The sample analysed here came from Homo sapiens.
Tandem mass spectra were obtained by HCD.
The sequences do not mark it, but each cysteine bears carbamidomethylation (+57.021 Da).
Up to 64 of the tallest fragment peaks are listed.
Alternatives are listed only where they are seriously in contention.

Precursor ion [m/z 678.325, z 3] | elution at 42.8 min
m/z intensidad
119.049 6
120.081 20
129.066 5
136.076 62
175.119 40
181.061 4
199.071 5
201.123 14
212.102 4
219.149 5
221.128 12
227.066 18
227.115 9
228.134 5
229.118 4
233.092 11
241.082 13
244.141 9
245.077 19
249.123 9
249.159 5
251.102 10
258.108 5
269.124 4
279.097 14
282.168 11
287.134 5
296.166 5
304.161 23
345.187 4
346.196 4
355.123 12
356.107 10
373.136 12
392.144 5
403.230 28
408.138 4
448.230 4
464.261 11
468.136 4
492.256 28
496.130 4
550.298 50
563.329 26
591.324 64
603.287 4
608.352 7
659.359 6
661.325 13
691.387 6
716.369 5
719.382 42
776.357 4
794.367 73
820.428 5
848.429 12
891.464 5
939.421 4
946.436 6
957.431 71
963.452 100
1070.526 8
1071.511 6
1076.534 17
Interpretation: SRTFVQEDIYDEFVER
Confidence in the match: 0.99
Share of listed intensity explained: 86%
Species: Homo sapiens
Measured neutral mass: 2031.953 Da
Order taken from the database: S1-R2, D11-E12
Ion assignments:
b8: 963.452
y6: 794.367
y7: 957.431
b5: 591.324
immonium Y: 136.076
y4: 550.298
b6: 719.382
y1: 175.119
b4: 492.256
y3: 403.230
a5: 563.329
y2: 304.161
immonium F: 120.081
internal ED: 245.077
internal ED-H2O: 227.066
b9: 1076.534
internal DI-CO: 201.123
internal YD: 279.097
y5-H2O: 661.325
internal QED: 373.136
b7: 848.429
internal TF-CO: 221.128
internal QED-H2O: 355.123
a4: 464.261
internal YD-CO: 251.102
b2-NH3: 227.115
internal TF: 249.123
b2: 244.141
a6: 691.387
internal DEF: 392.144
internal QE: 258.108
a7: 820.428
y2-NH3: 287.134
internal VQ: 228.134
b5++: 296.166
internal DI: 229.118
y7-H2O: 939.421
b3: 345.187
y6-H2O: 776.357
internal YDE: 408.138